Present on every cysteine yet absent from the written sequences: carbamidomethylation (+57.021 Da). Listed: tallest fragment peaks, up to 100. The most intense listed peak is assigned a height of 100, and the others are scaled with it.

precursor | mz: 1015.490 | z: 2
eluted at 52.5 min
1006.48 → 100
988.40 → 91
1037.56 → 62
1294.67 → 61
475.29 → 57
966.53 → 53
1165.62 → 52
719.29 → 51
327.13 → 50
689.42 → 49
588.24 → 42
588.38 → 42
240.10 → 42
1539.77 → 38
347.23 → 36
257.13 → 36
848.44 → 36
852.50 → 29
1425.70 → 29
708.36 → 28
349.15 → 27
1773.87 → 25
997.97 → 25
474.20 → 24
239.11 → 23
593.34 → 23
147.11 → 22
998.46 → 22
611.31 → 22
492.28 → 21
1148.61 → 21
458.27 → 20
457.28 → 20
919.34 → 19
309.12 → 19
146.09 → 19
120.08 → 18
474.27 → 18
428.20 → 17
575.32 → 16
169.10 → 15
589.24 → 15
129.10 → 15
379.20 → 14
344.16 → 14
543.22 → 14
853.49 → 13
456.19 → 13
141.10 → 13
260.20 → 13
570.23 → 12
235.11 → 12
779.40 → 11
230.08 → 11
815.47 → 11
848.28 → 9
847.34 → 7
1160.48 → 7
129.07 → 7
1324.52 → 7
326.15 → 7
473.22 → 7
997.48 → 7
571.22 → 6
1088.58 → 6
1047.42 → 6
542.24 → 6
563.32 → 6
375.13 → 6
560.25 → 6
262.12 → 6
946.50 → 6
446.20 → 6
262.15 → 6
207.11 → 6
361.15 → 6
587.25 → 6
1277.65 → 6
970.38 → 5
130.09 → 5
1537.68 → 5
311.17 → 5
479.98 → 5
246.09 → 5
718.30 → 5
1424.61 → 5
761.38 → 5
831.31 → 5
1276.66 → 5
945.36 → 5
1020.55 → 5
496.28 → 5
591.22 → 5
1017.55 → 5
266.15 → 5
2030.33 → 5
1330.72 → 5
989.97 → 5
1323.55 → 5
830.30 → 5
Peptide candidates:
#1 QQSFNMEQANYTIQSLK (very high)
PTMs: none
Molecular formula: C87H136N24O30S
Theoretical neutral mass: 2028.9575 Da
Backbone bonds with an ion: 14 of 16
Measured neutral mass: 2028.965 Da
Order not fixed by the main ion series: N10-Y11
Peaks accounted for: {"Imm-F": 120.08, "y(1)-18": 129.10, "y(1)-17": 130.09, "y(1)": 147.11, "internal SF-28": 207.11, "internal SF": 235.11, "b(2)-18": 239.11, "b(2)-17": 240.10, "internal NM": 246.09, "b(2)": 257.13, "y(2)": 260.20, "internal FN": 262.12, "b(3)-18": 326.15, "b(3)-17": 327.13, "b(3)": 344.16, "y(3)": 347.23, "internal SFN": 349.15, "internal NME": 375.13, "y(4)-18": 457.28, "y(4)-17": 458.27, "b(4)-18": 473.22, "b(4)-17": 474.20, "y(4)": 475.29, "b(5)-18": 587.25, "b(5)-17": 588.24, "y(5)": 588.38, "y(6)": 689.42, "b(6)-18": 718.30, "b(6)-17": 719.29, "y(13)-18^2": 761.38, "b(7)-18": 847.34, "y(8)": 966.53, "parent-18^2": 1006.48, "y(9)-17": 1020.55, "y(9)": 1037.56, "b(9)-17": 1047.42, "y(10)-17": 1148.61, "b(10)-18": 1160.48, "y(10)": 1165.62, "y(11)-18": 1276.66, "y(11)-17": 1277.65, "y(11)": 1294.67, "b(11)-18": 1323.55, "b(11)-17": 1324.52, "b(12)-18": 1424.61, "y(12)": 1425.70, "b(13)-18": 1537.68, "y(13)": 1539.77, "y(15)": 1773.87}

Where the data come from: The sample was taken from Homo sapiens. The peptide ions were fragmented by HCD.